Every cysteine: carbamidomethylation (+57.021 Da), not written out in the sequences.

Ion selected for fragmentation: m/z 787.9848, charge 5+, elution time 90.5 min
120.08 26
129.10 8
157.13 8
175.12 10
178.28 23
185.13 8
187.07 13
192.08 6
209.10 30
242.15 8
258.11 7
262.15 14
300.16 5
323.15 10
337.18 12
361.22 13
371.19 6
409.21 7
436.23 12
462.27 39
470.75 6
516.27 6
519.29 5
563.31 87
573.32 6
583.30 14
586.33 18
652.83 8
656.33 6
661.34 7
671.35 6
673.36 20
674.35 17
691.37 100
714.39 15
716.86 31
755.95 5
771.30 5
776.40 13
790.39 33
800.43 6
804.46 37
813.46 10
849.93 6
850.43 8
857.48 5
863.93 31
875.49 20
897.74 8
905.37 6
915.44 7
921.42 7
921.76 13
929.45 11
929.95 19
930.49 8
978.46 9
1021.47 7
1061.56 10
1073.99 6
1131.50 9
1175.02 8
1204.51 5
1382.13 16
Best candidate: AHNIFPHITLCQFFMCEDSKVDALGEALQTTVSR
Assignment confidence: 0.99
Runners-up: none
Modified residues: only the fixed ones; Share of listed intensity explained: 78%; Backbone bonds with an ion: 26 of 33; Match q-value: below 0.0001; Protein: Ubiquitin-associated and SH3 domain-containing protein B (UBASH3B, Q8TF42); Position in protein: 120-153; Protein's organism: Homo sapiens; Measured neutral mass: 3934.888 Da; Residues the ladder does not order: A1-H2, P6-H7, L10-C11, C16-E17, K20-D22, G25-E26
Peaks accounted for:
imm F 120.08
AL-CO internal 157.13
y1 175.12
AL internal 185.13
DA internal 187.07
b2 209.10
LQ internal 242.15
GEA internal 258.11
y2 262.15
DAL internal 300.16
b3 323.15
y6-H2O 2+ 337.18
y3 361.22
ALGE internal 371.19
b7 2+ 409.21
b4 436.23
y4 462.27
b9 2+ 516.27
y5 563.31
b5 583.30
b11 2+ 652.83
y6-H2O 673.36
y6-NH3 674.35
y6 691.37
b12 2+ 716.86
b13 2+ 790.39
y7 804.46
y8-H2O 857.48
b14 2+ 863.93
y8 875.49
b22 3+ 897.74
b23 3+ 921.42
b23 3+ isotope 921.76
b15 2+ 929.45
b15 2+ isotope 929.95
b8 930.49
y10 1061.56
b17 2+ 1073.99
b18 2+ 1131.50
b19 2+ 1175.02

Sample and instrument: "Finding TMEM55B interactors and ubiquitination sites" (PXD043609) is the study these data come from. The sample was sourced from Homo sapiens. The sample: strain: U2OS; material: cells; genotype: overexpression of TMEM55B-GFP; extract: GFP immunoprecipitation, gel bands. The proteins had been digested by trypsin. Mass spectrometer Orbitrap Fusion Lumos, fragmentation HCD.